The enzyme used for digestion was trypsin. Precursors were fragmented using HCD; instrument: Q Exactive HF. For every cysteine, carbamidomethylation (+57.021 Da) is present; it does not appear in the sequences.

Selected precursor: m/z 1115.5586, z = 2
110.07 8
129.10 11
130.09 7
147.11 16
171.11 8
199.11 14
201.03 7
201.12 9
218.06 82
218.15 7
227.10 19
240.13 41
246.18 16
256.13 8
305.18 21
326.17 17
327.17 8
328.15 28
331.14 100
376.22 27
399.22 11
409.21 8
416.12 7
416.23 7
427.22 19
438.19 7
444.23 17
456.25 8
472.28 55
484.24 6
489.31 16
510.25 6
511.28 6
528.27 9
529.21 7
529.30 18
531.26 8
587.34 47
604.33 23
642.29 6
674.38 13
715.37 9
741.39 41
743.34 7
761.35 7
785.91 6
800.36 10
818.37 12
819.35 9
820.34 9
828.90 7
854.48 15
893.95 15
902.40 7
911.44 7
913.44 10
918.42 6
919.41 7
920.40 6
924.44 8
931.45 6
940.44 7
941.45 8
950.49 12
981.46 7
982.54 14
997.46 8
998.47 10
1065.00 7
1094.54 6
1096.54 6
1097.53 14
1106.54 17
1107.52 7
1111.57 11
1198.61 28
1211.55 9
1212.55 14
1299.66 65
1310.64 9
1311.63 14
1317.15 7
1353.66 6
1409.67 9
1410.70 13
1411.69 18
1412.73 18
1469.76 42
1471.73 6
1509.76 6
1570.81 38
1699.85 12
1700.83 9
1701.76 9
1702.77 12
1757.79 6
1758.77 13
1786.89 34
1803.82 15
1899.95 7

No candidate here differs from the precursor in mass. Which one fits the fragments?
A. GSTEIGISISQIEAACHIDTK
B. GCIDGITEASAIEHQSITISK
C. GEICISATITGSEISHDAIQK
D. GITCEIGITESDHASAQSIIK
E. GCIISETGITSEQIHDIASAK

E
Matching the b and y ions to the spectrum gives 1 for A, 5 for B, 4 for C, 2 for D and 28 for E.

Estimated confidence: very strong, 99%
Fragment matches: 147.11: y1, 218.15: y2, 305.18: y3, 376.22: y4, 489.31: y5, 604.33: y6, 741.39: y7, 854.48: y8, 982.54: y9, 1111.57: y10, 1198.61: y11, 1299.66: y12, 1412.73: y13, 1469.76: y14, 1570.81: y15, 785.91: y15++, 1699.85: y16, 1786.89: y17, 893.95: y17++, 1899.95: y18, 950.49: y18++, 218.06: b2, 331.14: b3, 444.23: b4, 531.26: b5, 761.35: b7, 818.37: b8, 931.45: b9, 129.10: y1-H2O, 130.09: y1-NH3, 201.12: y2-NH3, 472.28: y5-NH3, 1094.54: y10-NH3, 642.29: b6-H2O, 743.34: b7-H2O, 800.36: b8-H2O, 913.44: b9-H2O, 998.47: b19-NH3++, 416.23: a4, 171.11: int. GI, 110.07: imm(H)